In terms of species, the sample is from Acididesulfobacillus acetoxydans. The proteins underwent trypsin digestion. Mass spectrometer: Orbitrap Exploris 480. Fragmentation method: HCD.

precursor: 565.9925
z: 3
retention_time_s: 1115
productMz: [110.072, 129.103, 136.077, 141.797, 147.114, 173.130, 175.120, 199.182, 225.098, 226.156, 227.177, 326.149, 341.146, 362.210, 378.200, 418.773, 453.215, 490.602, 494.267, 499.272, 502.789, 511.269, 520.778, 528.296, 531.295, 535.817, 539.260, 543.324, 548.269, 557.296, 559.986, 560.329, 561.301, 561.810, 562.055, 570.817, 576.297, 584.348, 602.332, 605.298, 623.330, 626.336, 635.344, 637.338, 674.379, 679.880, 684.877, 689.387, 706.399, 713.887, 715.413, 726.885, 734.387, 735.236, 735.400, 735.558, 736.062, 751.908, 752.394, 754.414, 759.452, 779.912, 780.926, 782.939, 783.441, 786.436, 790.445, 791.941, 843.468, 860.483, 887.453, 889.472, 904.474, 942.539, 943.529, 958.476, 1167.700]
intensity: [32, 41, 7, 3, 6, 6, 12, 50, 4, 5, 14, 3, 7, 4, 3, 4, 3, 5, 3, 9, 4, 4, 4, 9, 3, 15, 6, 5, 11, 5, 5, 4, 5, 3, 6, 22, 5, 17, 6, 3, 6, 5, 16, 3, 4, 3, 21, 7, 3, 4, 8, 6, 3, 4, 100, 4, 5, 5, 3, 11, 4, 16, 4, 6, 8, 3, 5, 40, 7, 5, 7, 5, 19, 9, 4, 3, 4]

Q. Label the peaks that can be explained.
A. 175.120 is y1, 734.387 is y6, 570.817 is y9++, 635.344 is y10++, 684.877 is y11++, 735.400 is y12++, 490.602 is y12+++, 791.941 is y13++, 528.296 is y13+++, 227.177 is b2, 561.810 is y9-H2O++, 626.336 is y10-H2O++, 726.885 is y12-NH3++, 782.939 is y13-H2O++, 199.182 is a2, 559.986 is p-H2O+++, 110.072 is imm. H, 136.077 is imm. Y, 783.441 is y13-H2O++ M+1

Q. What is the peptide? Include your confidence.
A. ILTVEHRLYPEAVR [0.99]
Likely also present: HSTGKPFPQDPKVQLNEAIR (4+, m/z 566.31): 225.098 is b2, 326.149 is b3, 511.269 is b5, 602.332 is y5, 715.413 is y6, 843.468 is y7, 942.539 is y8